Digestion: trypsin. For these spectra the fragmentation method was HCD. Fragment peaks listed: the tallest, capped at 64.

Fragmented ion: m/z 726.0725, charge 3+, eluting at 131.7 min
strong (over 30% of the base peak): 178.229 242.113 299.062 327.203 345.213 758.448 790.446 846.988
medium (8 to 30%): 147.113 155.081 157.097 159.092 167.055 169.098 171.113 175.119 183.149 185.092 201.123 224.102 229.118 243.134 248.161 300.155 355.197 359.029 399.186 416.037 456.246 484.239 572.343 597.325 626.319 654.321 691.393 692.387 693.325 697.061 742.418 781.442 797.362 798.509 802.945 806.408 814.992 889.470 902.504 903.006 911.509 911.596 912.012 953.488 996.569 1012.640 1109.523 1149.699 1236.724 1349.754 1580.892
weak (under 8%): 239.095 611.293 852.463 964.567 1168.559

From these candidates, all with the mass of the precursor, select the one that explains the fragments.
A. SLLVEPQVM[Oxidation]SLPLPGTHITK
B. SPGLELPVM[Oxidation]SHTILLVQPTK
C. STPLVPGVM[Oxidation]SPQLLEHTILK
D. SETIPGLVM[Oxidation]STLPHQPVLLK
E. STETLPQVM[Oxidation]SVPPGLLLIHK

SPGLELPVM[Oxidation]SHTILLVQPTK (B). Matching b and y ions: 3 for A, 20 for B, 1 for C, 1 for D and 1 for E.

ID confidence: 99%
Annotated peaks:
- 147.113: y1
- 248.161: y2
- 345.213: y3
- 572.343: y5
- 798.509: y7
- 911.596: y8
- 1012.640: y9
- 1149.699: y10
- 1236.724: y11
- 692.387: y12^2
- 790.446: y14^2
- 846.988: y15^2
- 911.509: y16^2
- 996.569: y18^2
- 697.061: y19^3
- 185.092: b2
- 242.113: b3
- 355.197: b4
- 484.239: b5
- 597.325: b6
- 802.945: b15^2
- 327.203: y3-H2O
- 456.246: y4-NH3
- 758.448: y14-CH4SO^2
- 781.442: y14-H2O^2
- 814.992: y15-CH4SO^2
- 902.504: y16-H2O^2
- 903.006: y16-NH3^2
- 964.567: y18-CH4SO^2
- 224.102: b3-H2O
- 157.097: a2
- 155.081: int(PG)
- 171.113: int(GL)
- 243.134: int(LE)
- 300.155: int(GLE)
- 912.012: y16^2 isotope